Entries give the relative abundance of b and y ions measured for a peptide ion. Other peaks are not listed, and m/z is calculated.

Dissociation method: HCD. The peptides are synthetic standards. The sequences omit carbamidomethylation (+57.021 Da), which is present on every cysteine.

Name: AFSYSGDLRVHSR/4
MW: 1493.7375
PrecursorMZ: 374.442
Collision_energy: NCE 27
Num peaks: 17
175.119 6 y1
219.113 6 b2
256.493 6 y6³⁺
262.151 2 y2
306.145 1 b3
313.842 1 y8³⁺
327.693 1 y5²⁺
342.853 1 y9³⁺
384.235 45 y6²⁺
397.207 1 y10³⁺
399.210 2 y3
441.749 4 y7²⁺
470.260 14 y8²⁺
498.278 2 y4
513.776 100 y9²⁺
595.307 18 y10²⁺
638.823 11 y11²⁺

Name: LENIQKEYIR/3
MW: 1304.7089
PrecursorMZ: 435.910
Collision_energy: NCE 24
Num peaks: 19
175.119 5 y1
243.134 18 b2
288.203 3 y2
354.706 5 y5²⁺
357.177 6 b3
418.735 4 y6²⁺
428.232 1 b7²⁺
451.266 10 y3
470.261 2 b4
475.277 8 y7²⁺
532.298 97 y8²⁺
580.309 15 y4
596.820 100 y9²⁺
598.320 1 b5
708.404 13 y5
836.462 12 y6
855.457 1 b7
949.547 1 y7
1018.520 1 b8

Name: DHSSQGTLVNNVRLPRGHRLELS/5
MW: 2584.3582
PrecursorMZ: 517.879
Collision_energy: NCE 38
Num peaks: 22
106.050 48 y1
110.071 34 Imm-H
219.134 4 y2
253.093 100 b2
278.112 2 b5²⁺
340.125 19 b3
357.146 2 b7²⁺
427.157 10 b4
516.302 5 y13³⁺
554.317 33 y14³⁺
555.216 3 b5
587.339 81 y15³⁺
589.344 5 y10²⁺
592.315 4 b16³⁺
612.237 9 b6
625.034 60 y16³⁺
658.717 12 y17³⁺
667.394 14 y11²⁺
677.724 29 y18³⁺
749.421 5 y20³⁺
811.442 5 y7
830.971 4 y14²⁺